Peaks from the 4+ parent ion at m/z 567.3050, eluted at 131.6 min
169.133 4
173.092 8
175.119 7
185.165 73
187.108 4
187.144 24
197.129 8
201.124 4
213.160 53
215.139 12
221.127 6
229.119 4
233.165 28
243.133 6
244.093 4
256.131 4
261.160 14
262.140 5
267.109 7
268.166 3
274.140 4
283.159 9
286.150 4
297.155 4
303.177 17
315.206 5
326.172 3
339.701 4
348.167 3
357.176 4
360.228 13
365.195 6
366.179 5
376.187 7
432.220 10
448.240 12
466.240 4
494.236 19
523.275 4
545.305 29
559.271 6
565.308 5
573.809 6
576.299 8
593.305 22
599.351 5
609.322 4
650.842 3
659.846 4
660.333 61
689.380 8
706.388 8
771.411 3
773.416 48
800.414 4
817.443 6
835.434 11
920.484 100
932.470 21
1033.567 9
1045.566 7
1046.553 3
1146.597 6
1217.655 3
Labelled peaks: 593.305 b(5), 932.470 y(7), 494.236 b(4), 448.240 y(3), 835.434 b(7), 706.388 b(6), 689.380 y(5), 576.299 y(4), 1146.597 y(9), 365.195 b(3), 559.271 y(4)-NH3, 817.443 y(6), 573.809 y(9)^2, 565.308 a(5), 366.179 int. HEV, 262.140 y(2), 274.140 int. TAT, 357.176 int. IDQ, 523.275 y(8)^2, 659.846 y(11)^2, 609.322 y(10)^2, 297.155 b(5)^2, 800.414 y(6)-NH3, 256.131 int. TAT-H2O, 466.240 a(4), 650.842 y(11)-H2O^2, 348.167 b(3)-NH3
Suggested sequence: VQHEVIELTATIDQLQK(+58.01)DK
Probability correct: 75%

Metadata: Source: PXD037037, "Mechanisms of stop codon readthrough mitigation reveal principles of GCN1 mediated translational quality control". Organisms in this study: Caenorhabditis elegans and Homo sapiens. Enzyme used for proteolysis: trypsin. Mass spectrometer Q Exactive HF, fragmentation HCD.